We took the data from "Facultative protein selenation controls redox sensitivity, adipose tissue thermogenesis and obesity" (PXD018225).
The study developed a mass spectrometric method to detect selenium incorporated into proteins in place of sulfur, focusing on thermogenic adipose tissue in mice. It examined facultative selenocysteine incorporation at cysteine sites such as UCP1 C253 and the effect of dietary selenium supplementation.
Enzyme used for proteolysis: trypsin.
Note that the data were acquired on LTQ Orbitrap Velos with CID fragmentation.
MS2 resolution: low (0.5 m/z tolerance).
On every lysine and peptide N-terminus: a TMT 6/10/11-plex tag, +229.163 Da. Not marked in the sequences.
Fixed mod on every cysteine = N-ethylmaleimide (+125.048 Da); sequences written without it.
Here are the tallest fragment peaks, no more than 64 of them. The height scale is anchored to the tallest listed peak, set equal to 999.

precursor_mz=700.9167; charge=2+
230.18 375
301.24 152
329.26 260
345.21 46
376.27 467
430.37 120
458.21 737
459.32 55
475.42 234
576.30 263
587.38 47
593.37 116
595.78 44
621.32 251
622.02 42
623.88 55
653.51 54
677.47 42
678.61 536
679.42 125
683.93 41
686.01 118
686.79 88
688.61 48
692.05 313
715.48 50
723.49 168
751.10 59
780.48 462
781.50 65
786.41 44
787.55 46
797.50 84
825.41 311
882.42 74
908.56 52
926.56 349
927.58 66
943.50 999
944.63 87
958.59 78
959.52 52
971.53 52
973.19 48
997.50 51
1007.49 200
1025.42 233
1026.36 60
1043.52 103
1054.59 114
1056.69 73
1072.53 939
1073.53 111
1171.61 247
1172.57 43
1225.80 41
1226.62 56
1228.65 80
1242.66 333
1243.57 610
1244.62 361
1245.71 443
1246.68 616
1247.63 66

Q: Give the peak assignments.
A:
a1+: 301.24
b1+: 329.26
y1+: 376.27
a2+: 430.37
b2+: 458.21
b2+ isotope: 459.32
y2+: 475.42
y3+: 576.30
a3+: 593.37
b3+: 621.32
parent-H2O++: 692.05
y4+: 723.49
y5+: 780.48
y5+ isotope: 781.50
b5+: 825.41
b6-H2O+: 908.56
b6+: 926.56
b6+ isotope: 927.58
y6+: 943.50
y6+ isotope: 944.63
a7+: 997.50
b7-H2O+: 1007.49
b7+: 1025.42
b7+ isotope: 1026.36
y7-H2O+: 1054.59
y7+: 1072.53
y7+ isotope: 1073.53

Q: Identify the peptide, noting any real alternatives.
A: VEYGFTVK
Assignment confidence: 99%